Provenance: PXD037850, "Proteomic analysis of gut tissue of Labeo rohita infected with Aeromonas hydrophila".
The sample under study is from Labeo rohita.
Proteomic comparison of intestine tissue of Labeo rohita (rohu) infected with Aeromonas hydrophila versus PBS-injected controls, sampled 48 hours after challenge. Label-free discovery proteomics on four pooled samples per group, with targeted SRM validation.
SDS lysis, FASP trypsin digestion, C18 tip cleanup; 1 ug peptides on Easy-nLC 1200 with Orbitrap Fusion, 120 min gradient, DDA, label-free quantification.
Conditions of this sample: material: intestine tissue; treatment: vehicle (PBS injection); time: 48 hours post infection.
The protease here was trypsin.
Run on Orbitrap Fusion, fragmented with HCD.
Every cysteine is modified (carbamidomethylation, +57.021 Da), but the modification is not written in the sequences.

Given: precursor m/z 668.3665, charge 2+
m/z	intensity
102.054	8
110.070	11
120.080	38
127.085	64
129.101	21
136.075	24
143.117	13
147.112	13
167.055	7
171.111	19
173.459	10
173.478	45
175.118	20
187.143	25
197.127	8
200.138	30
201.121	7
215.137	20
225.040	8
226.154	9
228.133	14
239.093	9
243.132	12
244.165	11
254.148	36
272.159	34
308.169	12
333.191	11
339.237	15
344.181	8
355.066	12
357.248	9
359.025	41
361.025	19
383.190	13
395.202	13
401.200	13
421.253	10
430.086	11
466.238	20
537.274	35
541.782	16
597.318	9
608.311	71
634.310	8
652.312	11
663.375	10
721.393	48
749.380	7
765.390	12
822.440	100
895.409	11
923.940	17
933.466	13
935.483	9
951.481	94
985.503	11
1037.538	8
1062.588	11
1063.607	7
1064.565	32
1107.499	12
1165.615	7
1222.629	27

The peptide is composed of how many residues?
It has 13 residues.

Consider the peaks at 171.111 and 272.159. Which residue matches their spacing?
Gap: 101.048 | Match: threonine (T) | Residue mass: 101.048

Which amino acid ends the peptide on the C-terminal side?
Arginine (R).

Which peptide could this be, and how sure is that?
1. IGTLETLAAAGYR (high)

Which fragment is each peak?
822.440: y8
951.481: y9
608.311: y6
721.393: y7
254.148: b3-H2O
537.274: y5
272.159: b3
1064.565: y10
1222.629: y12
187.143: internal TL-CO
136.075: Y immonium
466.238: y4
175.118: y1
215.137: internal TL
171.111: b2
143.117: a2
933.466: y9-H2O
395.202: y3
401.200: internal GTLE
243.132: internal LE
244.165: a3
597.318: b6-H2O
102.054: E immonium
197.127: internal TL-H2O
344.181: internal TLE
1165.615: y11

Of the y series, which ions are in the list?
y1, y3, y4, y5, y6, y7, y8, y9, y10, y11 and y12.